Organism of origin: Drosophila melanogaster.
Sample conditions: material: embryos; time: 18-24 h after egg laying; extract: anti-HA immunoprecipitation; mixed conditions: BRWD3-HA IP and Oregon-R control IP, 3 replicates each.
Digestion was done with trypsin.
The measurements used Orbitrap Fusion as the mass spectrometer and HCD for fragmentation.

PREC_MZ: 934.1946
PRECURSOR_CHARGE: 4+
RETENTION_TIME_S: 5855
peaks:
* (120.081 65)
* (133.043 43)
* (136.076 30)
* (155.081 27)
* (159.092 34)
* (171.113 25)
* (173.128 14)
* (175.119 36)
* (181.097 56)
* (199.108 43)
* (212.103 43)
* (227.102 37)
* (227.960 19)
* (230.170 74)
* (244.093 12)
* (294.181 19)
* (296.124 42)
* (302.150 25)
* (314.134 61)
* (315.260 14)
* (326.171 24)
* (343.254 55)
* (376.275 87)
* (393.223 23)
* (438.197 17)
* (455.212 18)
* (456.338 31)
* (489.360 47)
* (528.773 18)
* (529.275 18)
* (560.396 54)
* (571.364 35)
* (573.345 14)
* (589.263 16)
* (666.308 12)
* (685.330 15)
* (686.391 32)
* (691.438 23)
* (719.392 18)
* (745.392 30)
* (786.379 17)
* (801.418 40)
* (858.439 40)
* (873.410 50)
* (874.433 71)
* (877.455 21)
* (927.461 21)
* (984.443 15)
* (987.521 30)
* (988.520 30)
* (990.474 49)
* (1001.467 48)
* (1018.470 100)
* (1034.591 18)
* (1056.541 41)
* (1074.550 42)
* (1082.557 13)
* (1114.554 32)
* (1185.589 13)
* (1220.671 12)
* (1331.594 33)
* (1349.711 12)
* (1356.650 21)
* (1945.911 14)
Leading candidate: [TMT6plex]-IIDDDGC[Carbamidomethyl]PTDPTIFPGFTADGNALQSTYEAFR (0.99)
Modifications: a TMT 6/10/11-plex tag on the N-terminus and carbamidomethylation on C7
Monoisotopic mass: 3732.7457 Da
Precursor error: +1.0 ppm
Matched intensity: 51%
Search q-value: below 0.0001
Order not fixed by the main ion series: P8-D10, P11-D20, G21-N22, Y28-E29, A30-F31
Fragment matches: {"immonium F": 120.081, "immonium C(cam)": 133.043, "immonium Y": 136.076, "y1": 175.119, "cleaved tag": 230.170, "int. ADG": 244.093, "int. PTD-H2O": 296.124, "int. FPG": 302.150, "int. PTD": 314.134, "a1": 315.260, "b1": 343.254, "y3": 393.223, "b2": 456.338, "b3": 571.364, "int. PGFTAD": 589.263, "y5": 685.330, "b4": 686.391, "y6": 786.379, "b5": 801.418, "b6": 858.439, "y7": 873.410, "y8-NH3": 984.443, "a7": 990.474, "y8": 1001.467, "b7": 1018.470, "y9": 1114.554, "y10": 1185.589, "b10": 1331.594, "y12": 1356.650}